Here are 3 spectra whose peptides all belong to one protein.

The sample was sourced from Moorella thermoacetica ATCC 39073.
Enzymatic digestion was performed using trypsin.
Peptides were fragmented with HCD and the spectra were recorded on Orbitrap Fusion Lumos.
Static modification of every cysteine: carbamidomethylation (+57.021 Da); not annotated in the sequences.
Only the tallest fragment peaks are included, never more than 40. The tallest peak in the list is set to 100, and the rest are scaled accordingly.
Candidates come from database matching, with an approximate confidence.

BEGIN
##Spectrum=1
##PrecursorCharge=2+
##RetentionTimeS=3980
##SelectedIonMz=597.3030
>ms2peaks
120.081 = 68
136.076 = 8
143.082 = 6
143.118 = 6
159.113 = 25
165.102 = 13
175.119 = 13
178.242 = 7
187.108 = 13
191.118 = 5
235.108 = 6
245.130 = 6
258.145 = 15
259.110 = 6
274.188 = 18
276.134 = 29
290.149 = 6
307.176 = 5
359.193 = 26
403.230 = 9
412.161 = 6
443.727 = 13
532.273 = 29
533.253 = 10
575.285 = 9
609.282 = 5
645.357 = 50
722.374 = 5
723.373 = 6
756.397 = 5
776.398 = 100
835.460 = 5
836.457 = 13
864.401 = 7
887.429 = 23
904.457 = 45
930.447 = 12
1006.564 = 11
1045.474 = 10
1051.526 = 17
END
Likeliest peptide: AAFQMIEEVR
Est. probability: 99%
Peak labels:
120.081: F immonium
143.082: b2
175.119: y1
245.130: internal MI
274.188: y2
276.134: internal FQ
290.149: b3
403.230: y3
443.727: y7-H2O 2+
532.273: y4
645.357: y5
776.398: y6
887.429: y7-NH3
904.457: y7
1051.526: y8
Looks chimeric with: SVAVLLSYPDK, charge 2, m/z 596.33; its peaks: b2 187.108, b3 258.145, y3 359.193, y6 722.374, y7 835.460

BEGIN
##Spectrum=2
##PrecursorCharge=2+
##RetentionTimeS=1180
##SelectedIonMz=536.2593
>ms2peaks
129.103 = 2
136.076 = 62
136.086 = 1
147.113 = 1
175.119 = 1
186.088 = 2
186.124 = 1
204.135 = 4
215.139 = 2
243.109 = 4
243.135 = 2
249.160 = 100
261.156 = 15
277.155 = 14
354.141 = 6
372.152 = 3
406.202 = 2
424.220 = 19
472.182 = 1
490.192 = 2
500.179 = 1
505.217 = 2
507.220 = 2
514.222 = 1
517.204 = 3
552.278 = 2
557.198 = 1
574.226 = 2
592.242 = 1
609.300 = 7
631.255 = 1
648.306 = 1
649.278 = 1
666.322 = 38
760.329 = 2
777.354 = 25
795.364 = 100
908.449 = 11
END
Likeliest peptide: YIEGGQYGGK
Est. probability: 99%
Peak labels:
129.103: y1-H2O
136.076: Y immonium
147.113: y1
186.088: internal GQ
186.124: y2-H2O
204.135: y2
215.139: internal IE-CO
243.109: internal GGQ
243.135: internal IE
249.160: a2
261.156: y3
277.155: b2
372.152: internal EGGQ
406.202: b3
424.220: y4
552.278: y5
609.300: y6
648.306: b6
666.322: y7
777.354: y8-H2O
795.364: y8
908.449: y9

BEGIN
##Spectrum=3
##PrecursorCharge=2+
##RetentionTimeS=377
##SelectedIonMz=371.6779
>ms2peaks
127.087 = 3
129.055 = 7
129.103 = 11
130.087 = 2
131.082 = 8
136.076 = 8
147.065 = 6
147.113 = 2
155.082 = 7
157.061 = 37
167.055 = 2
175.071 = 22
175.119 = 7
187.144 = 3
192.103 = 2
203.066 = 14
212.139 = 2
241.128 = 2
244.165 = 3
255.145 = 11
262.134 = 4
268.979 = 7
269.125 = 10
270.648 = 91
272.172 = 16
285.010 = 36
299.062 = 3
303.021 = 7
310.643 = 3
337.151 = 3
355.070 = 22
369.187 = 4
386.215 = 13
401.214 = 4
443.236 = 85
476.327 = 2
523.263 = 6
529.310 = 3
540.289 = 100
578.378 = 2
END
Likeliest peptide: SDPGNPR
Est. probability: 99%
Peak labels:
127.087: internal PG-CO
155.082: internal PG
175.071: a2
175.119: y1
203.066: b2
255.145: y2-NH3
262.134: y5-NH3 2+
269.125: internal PGN
270.648: y5 2+
272.172: y2
369.187: y3-NH3
386.215: y3
443.236: y4
523.263: y5-NH3
540.289: y5

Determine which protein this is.
Putative K(+)-stimulated pyrophosphate-energized sodium pump 1 (hppA1, Q2RIS7).

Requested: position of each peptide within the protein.
SDPGNPR (26-32), AAFQMIEEVR (518-527), YIEGGQYGGK (616-625).

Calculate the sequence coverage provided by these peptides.
They account for 27 of the protein's 672 residues (4%).